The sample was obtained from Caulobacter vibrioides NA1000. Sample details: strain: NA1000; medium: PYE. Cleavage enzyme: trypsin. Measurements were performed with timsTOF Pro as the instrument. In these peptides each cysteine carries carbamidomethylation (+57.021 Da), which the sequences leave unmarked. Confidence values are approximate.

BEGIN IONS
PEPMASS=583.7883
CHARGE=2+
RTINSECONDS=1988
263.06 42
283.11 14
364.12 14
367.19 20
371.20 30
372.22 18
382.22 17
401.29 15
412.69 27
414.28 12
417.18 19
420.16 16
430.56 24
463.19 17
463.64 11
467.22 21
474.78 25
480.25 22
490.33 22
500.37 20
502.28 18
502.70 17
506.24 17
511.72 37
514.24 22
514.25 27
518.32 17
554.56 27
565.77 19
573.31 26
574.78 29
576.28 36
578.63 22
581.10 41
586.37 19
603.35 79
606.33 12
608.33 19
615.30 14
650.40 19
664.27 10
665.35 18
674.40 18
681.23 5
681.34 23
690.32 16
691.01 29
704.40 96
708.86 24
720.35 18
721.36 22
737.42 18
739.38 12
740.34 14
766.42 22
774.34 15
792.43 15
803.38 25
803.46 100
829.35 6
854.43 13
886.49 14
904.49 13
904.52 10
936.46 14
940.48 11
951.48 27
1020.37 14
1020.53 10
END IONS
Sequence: M(ox)DTVTDLSLR - high
Mods: oxidation on M1 | Chemical formula: C47H83N13O19S | Monoisotopic mass: 1165.5649 Da | Mass error: -2.4 ppm | Share of listed intensity explained: 27% | Backbone bonds with an ion: 4 of 9 | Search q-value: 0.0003 | Observed mass: 1165.562 Da | Residues whose order the peaks leave open: M1-D2, D6-R10
What each peak is: 263.06 (b2), 364.12 (b3), 463.19 (b4), 574.78 (p-H2O^2+), 603.35 (y5), 704.40 (y6), 774.34 (b7-H2O), 803.46 (y7), 886.49 (y8-H2O), 904.52 (y8)